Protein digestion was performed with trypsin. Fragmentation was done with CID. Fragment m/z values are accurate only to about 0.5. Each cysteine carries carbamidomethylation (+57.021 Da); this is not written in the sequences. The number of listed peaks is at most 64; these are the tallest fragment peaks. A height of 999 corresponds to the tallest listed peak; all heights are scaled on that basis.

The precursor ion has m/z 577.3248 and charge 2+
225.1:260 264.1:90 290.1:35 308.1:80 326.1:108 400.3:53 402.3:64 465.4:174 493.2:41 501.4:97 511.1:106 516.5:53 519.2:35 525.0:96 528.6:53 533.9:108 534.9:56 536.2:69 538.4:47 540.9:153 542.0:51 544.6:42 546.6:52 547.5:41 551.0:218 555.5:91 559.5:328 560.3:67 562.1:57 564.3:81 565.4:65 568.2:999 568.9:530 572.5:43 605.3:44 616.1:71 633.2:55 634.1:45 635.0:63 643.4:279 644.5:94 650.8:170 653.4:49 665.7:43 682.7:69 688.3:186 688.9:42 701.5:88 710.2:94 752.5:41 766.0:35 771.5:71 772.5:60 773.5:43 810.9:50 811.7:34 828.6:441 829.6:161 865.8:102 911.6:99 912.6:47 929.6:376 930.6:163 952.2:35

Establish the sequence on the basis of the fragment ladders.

The neutral mass calculated from the precursor m/z 577.3248 and charge 2+ is 1152.635 Da.

The y-ion series, read from the C-terminus, with a start of 19.018 (water plus a proton):
y ion 402.3: +383.3 = a gap, left open
y ion 501.4: +99.1 = V
y ion 572.5: +71.1 = A
y ion 643.4: +70.9 = A
y ion 771.5: +128.1 = K/Q
y ion 828.6: +57.1 = G
y ion 929.6: +101.0 = T
What remains between the final y ion and the whole peptide (MH+)? 224.0 = a gap (could be H + S, in either order)

The b-ion series, read from the N-terminus, with a start of 1.007 (one proton):
b2 225.1: +224.1 = a gap (could be H + S, in either order)
b3 326.1: +101.0 = T
b5 511.1: +185.0 = a gap (could be A + N, or G + K/Q, in either order)
b7 653.4: +142.3 = perhaps A + A
b8 752.5: +99.1 = V
b9 865.8: +113.3 = L/I
MH+ minus water minus the last b ion: 269.8 = a gap (could be N + R, in either order)

Partial sequence: <224.1>TG(K/Q)AAVL<269.8>. L stands for leucine or isoleucine, which have the same mass.

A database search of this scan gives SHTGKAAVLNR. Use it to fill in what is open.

SH accounts for the 224.1 gap (calc. 224.091).
NR accounts for the 269.8 gap (calc. 270.144).
Total: 1152.636 Da calculated, 1152.635 Da from the precursor.

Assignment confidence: almost certain
Peaks accounted for: 568.2 p-H2O²⁺ | 828.6 y8 | 929.6 y9 | 643.4 y6 | 225.1 b2 | 465.4 y9²⁺ | 930.6 y9 13C | 829.6 y8 13C | 326.1 b3 | 533.9 y10²⁺ | 511.1 b5 | 865.8 b9 | 911.6 y9-H2O | 501.4 y4 | 525.0 y10-H2O²⁺ | 644.5 y6 13C | 564.3 b6-H2O | 308.1 b3-H2O | 771.5 y7 | 402.3 y3 | 653.4 b7 | 572.5 y5 | 752.5 b8 | 493.2 b5-H2O